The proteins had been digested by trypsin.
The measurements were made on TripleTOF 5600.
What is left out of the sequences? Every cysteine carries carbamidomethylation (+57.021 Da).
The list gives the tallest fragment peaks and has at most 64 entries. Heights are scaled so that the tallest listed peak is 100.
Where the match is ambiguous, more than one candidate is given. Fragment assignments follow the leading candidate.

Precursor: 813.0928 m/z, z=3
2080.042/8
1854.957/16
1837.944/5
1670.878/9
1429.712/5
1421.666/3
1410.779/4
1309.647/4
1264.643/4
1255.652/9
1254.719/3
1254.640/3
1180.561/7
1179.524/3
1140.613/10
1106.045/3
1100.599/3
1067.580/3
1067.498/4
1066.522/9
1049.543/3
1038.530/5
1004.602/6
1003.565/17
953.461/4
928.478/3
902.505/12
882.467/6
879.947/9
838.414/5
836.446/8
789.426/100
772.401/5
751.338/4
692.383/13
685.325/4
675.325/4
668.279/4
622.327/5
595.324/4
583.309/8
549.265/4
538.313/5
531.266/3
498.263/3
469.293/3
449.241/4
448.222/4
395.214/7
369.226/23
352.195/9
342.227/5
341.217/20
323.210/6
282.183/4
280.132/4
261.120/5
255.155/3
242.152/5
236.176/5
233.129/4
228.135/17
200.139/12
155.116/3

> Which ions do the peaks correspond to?
369.23 -> y3 | 498.26 -> y4 | 595.32 -> y5 | 692.38 -> y6 | 789.43 -> y7 | 395.21 -> y7(2+) | 902.51 -> y8 | 1003.57 -> y9 | 1140.61 -> y10 | 1254.64 -> y11 | 1670.88 -> y15 | 1854.96 -> y17 | 228.14 -> b2 | 341.22 -> b3 | 583.31 -> b5 | 352.20 -> y3-17 | 772.40 -> y7-17 | 1837.94 -> y17-17 | 2080.04 -> y19-17 | 323.21 -> b3-18 | 1066.52 -> b10-18 | 1067.50 -> b10-17 | 200.14 -> a2 | 242.15 -> int. LQ

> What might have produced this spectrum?
NLLQNPSPYGVNHTIPPPEPPR
ID confidence: 99%
Alternatives: none close

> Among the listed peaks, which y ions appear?
y3, y4, y5, y6, y7, y8, y9, y10, y11, y15 and y17.

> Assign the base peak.
The identity of the m/z 789.426 peak is y7: the last 7 residues (PPPEPPR), charge 1+.

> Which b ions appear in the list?
b2, b3 and b5.

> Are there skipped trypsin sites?
No site was missed.